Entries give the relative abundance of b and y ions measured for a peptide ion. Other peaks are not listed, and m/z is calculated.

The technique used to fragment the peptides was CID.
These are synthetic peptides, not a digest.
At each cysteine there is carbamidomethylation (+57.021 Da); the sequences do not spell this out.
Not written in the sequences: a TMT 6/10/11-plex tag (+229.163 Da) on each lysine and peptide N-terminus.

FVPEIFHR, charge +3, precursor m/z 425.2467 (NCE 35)
156.593 / 3 y2^2
175.119 / 11 y1
230.127 / 22 y3^2
312.178 / 37 y2
351.190 / 3 y5^2
377.239 / 12 b1
399.716 / 54 y6^2
449.251 / 1 y7^2
459.246 / 100 y3
476.307 / 82 b2
550.311 / 6 b7^2
572.330 / 42 y4
573.360 / 9 b3
701.373 / 12 y5
702.402 / 78 b4
798.426 / 3 y6
815.486 / 16 b5
962.555 / 3 b6

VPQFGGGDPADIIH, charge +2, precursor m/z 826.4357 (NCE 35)
269.161 / 5 y2
329.239 / 14 b1
382.245 / 4 y3
497.272 / 2 y4
554.350 / 5 b3
662.320 / 2 y13^2
665.362 / 54 y6
701.418 / 7 b4
758.440 / 3 b5
815.461 / 1 b6
872.483 / 3 b7
951.453 / 3 y10
987.510 / 100 b8
1098.521 / 2 y11
1155.600 / 3 b10
1270.627 / 23 b11
1323.633 / 24 y13
1383.711 / 18 b12
1496.795 / 35 b13

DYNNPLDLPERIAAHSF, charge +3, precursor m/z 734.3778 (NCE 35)
253.118 / 2 y2
345.197 / 4 b1
390.177 / 2 y3
401.222 / 1 y7^2
461.214 / 2 y4
465.743 / 3 y8^2
508.260 / 2 b2
514.270 / 7 y9^2
532.251 / 4 y5
570.812 / 15 y10^2
622.303 / 5 b3
628.325 / 3 y11^2
645.336 / 2 y6
736.346 / 6 b4
778.899 / 2 b11^2
833.399 / 2 b5
835.441 / 7 b12^2
870.960 / 30 b13^2
906.478 / 100 b14^2
928.968 / 2 y16^2
946.483 / 2 b6
975.008 / 18 b15^2
1027.532 / 16 y9
1061.510 / 38 b7
1140.616 / 2 y10
1174.594 / 4 b8
1255.643 / 4 y11
1400.690 / 1 b10

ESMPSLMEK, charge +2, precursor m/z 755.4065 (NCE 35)
359.213 / 18 b1
375.225 / 1 y4^2
376.276 / 22 y1
418.741 / 1 y5^2
446.245 / 37 b2
505.318 / 13 y2
576.304 / 3 y8^2
577.285 / 41 b3
636.359 / 17 y3
674.338 / 3 b4
749.443 / 2 y4
761.370 / 4 b5
836.475 / 7 y5
874.454 / 10 b6
933.528 / 100 y6
1005.495 / 10 b7
1064.568 / 12 y7
1134.537 / 17 b8
1151.600 / 25 y8

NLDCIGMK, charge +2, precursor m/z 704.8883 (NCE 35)
344.213 / 19 b1
376.276 / 24 y1
457.297 / 14 b2
476.743 / 1 y6^2
507.316 / 9 y2
533.285 / 3 y7^2
564.338 / 42 y3
572.324 / 100 b3
677.422 / 23 y4
732.355 / 19 b4
837.452 / 87 y5
845.439 / 19 b5
902.460 / 10 b6
952.479 / 27 y6
1033.501 / 15 b7
1065.563 / 16 y7

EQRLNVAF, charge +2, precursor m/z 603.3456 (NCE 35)
237.123 / 5 y2
336.192 / 1 y3
359.213 / 17 b1
360.214 / 2 y6^2
378.732 / 3 b4^2
424.243 / 1 y7^2
435.753 / 33 b5^2
450.235 / 2 y4
485.288 / 34 b6^2
487.271 / 8 b2
520.806 / 100 b7^2
563.319 / 2 y5
643.372 / 3 b3
719.420 / 3 y6
756.457 / 1 b4
847.478 / 21 y7
870.500 / 4 b5
969.568 / 5 b6
1040.605 / 3 b7

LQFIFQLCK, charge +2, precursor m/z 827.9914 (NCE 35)
343.254 / 26 b1
376.276 / 25 y1
389.228 / 2 y4^2
471.313 / 39 b2
519.304 / 2 y6^2
536.306 / 45 y2
618.381 / 58 b3
649.390 / 41 y3
731.465 / 71 b4
777.449 / 40 y4
878.534 / 32 b5
924.517 / 100 y5
1006.592 / 38 b6
1037.602 / 39 y6
1119.676 / 28 b7
1184.670 / 41 y7
1279.707 / 12 b8
1312.729 / 41 y8